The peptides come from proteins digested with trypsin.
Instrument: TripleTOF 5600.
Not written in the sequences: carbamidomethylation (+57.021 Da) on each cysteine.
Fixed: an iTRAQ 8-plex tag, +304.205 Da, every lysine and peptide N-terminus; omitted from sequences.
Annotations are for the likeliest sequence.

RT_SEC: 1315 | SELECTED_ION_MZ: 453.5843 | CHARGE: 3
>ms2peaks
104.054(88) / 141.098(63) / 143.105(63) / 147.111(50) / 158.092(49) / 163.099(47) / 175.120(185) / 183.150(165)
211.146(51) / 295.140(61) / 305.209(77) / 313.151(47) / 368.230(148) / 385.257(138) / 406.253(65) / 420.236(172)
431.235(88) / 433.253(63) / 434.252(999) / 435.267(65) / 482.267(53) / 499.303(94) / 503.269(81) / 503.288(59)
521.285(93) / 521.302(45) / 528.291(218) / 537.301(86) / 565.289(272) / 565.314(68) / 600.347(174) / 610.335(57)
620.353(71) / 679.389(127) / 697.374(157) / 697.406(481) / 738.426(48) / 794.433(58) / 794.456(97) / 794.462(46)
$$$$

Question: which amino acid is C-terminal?
Residue: arginine (R).

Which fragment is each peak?
y1 175.120 | y3 385.257 | y4 499.303 | y5 600.347 | y6 697.406 | y7 794.456 | b1 434.252 | b2 565.289 | y1-17 158.092 | y3-17 368.230 | y4-17 482.267 | y6-18 679.389 | a1 406.253 | a2 537.301 | internal PI-28 183.150 | internal PI 211.146 | internal PTN-18 295.140 | internal PTN 313.151 | immonium M 104.054

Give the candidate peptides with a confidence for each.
{"EMPPTNPIR": "very strong, 99%"}

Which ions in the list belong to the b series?
b1 and b2.